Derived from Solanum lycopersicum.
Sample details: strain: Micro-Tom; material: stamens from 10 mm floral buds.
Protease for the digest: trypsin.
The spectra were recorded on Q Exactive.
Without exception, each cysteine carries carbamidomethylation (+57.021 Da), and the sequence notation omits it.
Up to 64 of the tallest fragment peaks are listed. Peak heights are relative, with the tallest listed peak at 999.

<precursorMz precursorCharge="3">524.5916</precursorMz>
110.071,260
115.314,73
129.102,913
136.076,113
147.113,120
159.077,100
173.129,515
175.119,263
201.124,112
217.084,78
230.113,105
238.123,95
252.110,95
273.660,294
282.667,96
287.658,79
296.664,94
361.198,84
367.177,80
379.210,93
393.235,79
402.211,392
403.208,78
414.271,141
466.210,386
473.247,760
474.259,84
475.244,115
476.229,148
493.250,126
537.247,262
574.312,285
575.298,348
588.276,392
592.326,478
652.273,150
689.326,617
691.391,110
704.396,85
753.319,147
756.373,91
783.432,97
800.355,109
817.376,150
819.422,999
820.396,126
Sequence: QLHNVVQTDAGSM[Oxidation]R [99%]
Formula: C63H106N22O23S | Intensity explained: 55% | From protein: Cupin type-1 domain-containing protein (LOC101257482, A0A3Q7H0U9) | Residues: 44-57 | Organism: Solanum lycopersicum | Observed mass: 1570.753 Da | Order not fixed by the main ion series: Q1-H3, G11-M13
Peaks accounted for: imm. H 110.07, y1 175.12, b4-H2O++ 238.12, b5-H2O++ 287.66, b5++ 296.66, b3-H2O 361.20, b3 379.21, y4-CH4SO 402.21, y4 466.21, y5-CH4SO 473.25, b4-H2O 475.24, b4-NH3 476.23, b4 493.25, y5 537.25, b5-H2O 574.31, b5-NH3 575.30, y11-H2O++ 588.28, b5 592.33, y6 652.27, y7-CH4SO 689.33, b6 691.39, y7 753.32